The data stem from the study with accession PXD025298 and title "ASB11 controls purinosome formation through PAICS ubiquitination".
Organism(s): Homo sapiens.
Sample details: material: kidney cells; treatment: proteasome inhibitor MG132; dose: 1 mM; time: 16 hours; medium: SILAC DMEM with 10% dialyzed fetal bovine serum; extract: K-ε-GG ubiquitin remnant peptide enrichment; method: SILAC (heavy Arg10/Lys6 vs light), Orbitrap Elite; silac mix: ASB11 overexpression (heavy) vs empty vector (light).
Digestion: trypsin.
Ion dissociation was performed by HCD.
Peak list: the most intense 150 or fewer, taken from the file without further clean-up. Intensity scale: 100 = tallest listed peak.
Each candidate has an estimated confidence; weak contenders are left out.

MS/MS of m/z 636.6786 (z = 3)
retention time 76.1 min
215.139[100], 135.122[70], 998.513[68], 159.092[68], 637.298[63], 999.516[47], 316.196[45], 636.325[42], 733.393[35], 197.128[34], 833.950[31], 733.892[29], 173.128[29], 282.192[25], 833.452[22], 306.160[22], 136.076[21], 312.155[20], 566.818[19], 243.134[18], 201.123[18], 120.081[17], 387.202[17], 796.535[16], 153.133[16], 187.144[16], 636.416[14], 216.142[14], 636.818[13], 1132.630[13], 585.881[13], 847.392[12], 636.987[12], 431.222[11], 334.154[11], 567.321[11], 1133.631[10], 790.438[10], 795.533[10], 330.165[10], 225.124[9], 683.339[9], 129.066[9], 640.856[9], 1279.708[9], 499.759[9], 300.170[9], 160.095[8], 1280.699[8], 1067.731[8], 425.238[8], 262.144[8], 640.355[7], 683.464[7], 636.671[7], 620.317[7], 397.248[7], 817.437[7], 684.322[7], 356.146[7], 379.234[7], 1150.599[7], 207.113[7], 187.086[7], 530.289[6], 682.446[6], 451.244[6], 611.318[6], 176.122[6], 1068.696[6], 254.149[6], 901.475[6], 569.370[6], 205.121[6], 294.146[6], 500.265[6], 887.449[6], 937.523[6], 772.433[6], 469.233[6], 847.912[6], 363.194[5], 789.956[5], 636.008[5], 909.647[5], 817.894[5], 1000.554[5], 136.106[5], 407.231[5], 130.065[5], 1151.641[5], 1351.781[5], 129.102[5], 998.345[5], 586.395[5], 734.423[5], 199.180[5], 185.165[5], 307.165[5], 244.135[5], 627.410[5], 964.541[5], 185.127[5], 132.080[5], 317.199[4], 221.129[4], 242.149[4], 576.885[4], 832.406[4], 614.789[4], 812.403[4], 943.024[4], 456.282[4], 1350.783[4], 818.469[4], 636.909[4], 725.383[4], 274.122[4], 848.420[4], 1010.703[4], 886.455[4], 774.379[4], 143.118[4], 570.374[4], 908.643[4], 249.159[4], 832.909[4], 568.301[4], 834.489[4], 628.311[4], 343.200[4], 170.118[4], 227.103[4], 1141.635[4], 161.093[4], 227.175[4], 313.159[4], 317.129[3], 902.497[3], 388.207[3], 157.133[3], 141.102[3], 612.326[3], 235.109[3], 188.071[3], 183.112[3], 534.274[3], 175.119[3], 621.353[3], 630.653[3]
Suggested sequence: EISLWFK(+6.02)PEELVDYK(+6.02)
Reliability: 99%
Runners-up: none in contention
Mods: a heavy SILAC label on K7 and a heavy SILAC label on K15 | Molecular formula: C79[13C]12H134N18O26 | Theoretical neutral mass: 1907.0119 Da | Precursor error: +1.1 ppm | Explained intensity: 61% | Bond coverage: 12 of 14 | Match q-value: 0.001 | Protein match: Nucleoside diphosphate kinase B (NME2, P22392) | Neutral mass: 1907.014 Da
Identified fragments: immonium F (120.081); y1-18 (135.122); immonium Y (136.076); y1-17 (136.106); y1 (153.133); immonium W (159.092); immonium W+i (160.095); internal IS-28 (173.128); internal IS-18 (183.112); internal IS (201.123); y3-18^2 (207.113); a2 (215.139); a2+i (216.142); b2-18 (225.124); internal PE (227.103); b2 (243.134); b2+i (244.135); internal FK(+6.02) (282.192); internal LW (300.170); internal WF-28 (306.160); internal WF-28+i (307.165); b3-18 (312.155); b3-18+i (313.159); y2 (316.196); y2+i (317.199); b3 (330.165); internal WF (334.154); internal PEE (356.146); internal SLW (387.202); internal SLW+i (388.207); b4-18 (425.238); y3 (431.222); y7^2 (451.244); internal PEEL (469.233); y8^2 (499.759); y8^2+i (500.265); y4 (530.289); internal SLWF (534.274); y9^2 (566.818); y9^2+i (567.321); internal PEELV (568.301); b5-18 (611.318); b5-18+i (612.326); parent^3 (636.671); y10^2 (640.355); y10^2+i (640.856); y11^2 (733.393); y11^2+i (733.892); y6 (772.433); y13^2 (833.452); y13^2+i (833.950); y7 (901.475); y8 (998.513); y8+i (999.516); y9 (1132.630); y9+i (1133.631); y10 (1279.708); y10+i (1280.699)